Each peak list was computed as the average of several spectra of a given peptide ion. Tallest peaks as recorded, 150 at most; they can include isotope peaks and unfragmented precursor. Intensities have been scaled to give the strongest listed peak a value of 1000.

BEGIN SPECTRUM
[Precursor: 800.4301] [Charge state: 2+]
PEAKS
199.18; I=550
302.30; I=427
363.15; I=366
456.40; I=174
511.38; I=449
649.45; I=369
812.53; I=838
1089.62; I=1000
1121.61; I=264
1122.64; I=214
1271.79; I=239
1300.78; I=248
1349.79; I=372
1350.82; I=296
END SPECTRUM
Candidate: HLEVLGYYNPLPGK
ID confidence: 90%
Other contenders: none in contention
Share of listed intensity explained: 70% | Residues the ladder does not order: H1-L2, E3-V4, L5-G6, Y8-N9, P10-K14
Fragment ions: 511.38: y5; 649.45: b6; 812.53: b7; 1089.62: b9; 1121.61: y10; 1122.64: y10 M+1; 1271.79: a11; 1349.79: y12; 1350.82: y12 M+1

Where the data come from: Sampled organism(s): Zea mays. Fragment ions were generated by HCD. The fragment scans are low resolution (about ±0.5 m/z).